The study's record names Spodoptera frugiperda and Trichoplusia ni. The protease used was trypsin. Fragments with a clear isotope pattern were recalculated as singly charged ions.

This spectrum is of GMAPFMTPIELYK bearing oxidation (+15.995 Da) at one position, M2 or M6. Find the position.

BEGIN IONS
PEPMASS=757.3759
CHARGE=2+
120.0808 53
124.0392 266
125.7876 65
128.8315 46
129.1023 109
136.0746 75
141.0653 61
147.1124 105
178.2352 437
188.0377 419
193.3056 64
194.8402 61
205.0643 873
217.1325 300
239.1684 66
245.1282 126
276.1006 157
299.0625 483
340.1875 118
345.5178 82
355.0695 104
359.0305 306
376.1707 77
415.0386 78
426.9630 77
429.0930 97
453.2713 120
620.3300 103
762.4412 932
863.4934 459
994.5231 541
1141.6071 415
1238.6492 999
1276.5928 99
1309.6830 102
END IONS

Compatible with b2 at 205.0643, y8 at 994.5231 and y10 at 1238.6492: M2. Not compatible: M6. GM[Oxidation]APFMTPIELYK, modified at M2.

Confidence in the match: confident, 99%
Peak labels: {"120.0808": "Imm-F", "129.1023": "y1-H2O", "136.0746": "Imm-Y", "141.0653": "b2-CH4SO", "147.1124": "y1", "205.0643": "b2", "217.1325": "internal PF-CO", "245.1282": "internal PF", "276.1006": "b3", "340.1875": "internal PIE", "376.1707": "internal PFM", "453.2713": "internal PIEL", "762.4412": "y6", "863.4934": "y7", "994.5231": "y8", "1141.6071": "y9", "1238.6492": "y10", "1309.6830": "y11"}